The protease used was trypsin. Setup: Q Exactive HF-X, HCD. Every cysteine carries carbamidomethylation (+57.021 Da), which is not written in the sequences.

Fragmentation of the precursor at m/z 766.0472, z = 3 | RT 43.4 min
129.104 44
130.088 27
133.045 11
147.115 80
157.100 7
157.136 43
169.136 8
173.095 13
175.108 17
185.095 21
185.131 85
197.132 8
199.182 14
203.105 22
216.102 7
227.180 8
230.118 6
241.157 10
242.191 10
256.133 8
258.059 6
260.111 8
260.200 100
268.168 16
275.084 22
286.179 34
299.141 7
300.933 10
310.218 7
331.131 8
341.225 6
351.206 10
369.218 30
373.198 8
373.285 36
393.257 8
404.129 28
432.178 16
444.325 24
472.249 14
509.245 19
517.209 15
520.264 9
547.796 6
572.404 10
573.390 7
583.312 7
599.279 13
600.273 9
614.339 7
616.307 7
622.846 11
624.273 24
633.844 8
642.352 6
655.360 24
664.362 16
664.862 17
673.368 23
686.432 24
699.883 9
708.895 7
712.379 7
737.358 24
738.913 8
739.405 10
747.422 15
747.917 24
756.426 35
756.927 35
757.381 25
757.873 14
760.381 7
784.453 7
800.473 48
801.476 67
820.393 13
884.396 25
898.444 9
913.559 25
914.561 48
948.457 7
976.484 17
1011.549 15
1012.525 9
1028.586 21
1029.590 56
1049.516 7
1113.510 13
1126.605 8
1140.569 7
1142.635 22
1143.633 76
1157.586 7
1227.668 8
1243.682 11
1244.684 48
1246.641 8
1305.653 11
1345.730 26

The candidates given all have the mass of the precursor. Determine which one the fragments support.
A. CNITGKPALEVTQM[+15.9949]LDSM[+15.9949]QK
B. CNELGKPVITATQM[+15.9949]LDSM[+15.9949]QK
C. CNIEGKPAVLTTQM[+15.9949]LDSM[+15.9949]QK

Option B: CNELGKPVITATQM[+15.9949]LDSM[+15.9949]QK. Matched b and y ions by option: 7 for A, 10 for B and 8 for C.

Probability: 99%
Marked peaks: 147.115 y1, 129.104 y1-H2O, 404.129 b3, 130.088 y1-NH3, 884.396 y7, 737.358 y6, 624.273 y5, 275.084 b2, 509.245 y4, 517.209 b4, 1011.549 b9, 1113.510 y9, 820.393 y7-CH4SO, 133.045 a1, 633.844 b12-H2O++, 583.312 b11-H2O++, 948.457 y8-CH4SO, 258.059 b2-NH3, 547.796 b10-H2O++